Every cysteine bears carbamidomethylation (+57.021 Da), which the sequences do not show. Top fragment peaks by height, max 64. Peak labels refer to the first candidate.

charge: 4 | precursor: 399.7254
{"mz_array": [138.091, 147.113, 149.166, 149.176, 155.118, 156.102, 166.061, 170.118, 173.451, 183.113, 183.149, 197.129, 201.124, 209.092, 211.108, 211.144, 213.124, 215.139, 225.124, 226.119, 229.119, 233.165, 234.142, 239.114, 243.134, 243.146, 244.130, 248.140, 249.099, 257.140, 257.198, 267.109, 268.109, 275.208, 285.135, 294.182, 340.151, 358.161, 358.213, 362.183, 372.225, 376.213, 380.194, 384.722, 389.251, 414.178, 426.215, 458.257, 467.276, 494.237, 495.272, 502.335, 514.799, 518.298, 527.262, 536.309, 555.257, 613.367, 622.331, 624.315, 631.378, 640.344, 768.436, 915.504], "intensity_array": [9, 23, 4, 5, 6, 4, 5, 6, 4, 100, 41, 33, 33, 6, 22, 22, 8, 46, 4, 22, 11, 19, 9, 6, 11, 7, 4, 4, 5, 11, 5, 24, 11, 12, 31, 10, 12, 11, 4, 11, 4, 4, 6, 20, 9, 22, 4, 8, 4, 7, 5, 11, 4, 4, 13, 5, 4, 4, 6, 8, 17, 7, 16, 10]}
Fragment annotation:
147.113: y1
201.124: a2
211.108: b2-H2O
229.119: b2
257.198: y2-H2O
275.208: y2
340.151: b3-H2O
358.161: b3
358.213: internal PLF
362.183: internal HEL-H2O
372.225: y3-NH3
376.213: y6-NH3^2
380.194: internal HEL
384.722: y6^2
389.251: y3
414.178: internal FHE
458.257: y7^2
494.237: internal HELN
495.272: internal PLFH
502.335: y4
514.799: y8^2
527.262: internal LFHE
613.367: y5-H2O
624.315: internal PLFHE
631.378: y5
768.436: y6
915.504: y7
Candidate: EVEIPLFHELNKK
How sure: 0.99
Mods: none; Formula: C74H118N18O21; Error: +0.4 ppm; Explained intensity: 38%; Cleavages seen: 10 of 12; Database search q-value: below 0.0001; From protein: 4-phosphoerythronate dehydrogenase (pdxB, D5RE86); Protein's organism: Fusobacterium nucleatum; Residues the ladder does not order: E1-V2, I4-P5

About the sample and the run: Source species: Fusobacterium nucleatum subsp. nucleatum ATCC 23726. Recorded for this sample: strain: ATCC 23726; material: cells; genome: NZ_CP028109.1. Protein digestion was performed with trypsin. The mass spectrometer used was Orbitrap Fusion, with HCD as the fragmentation method.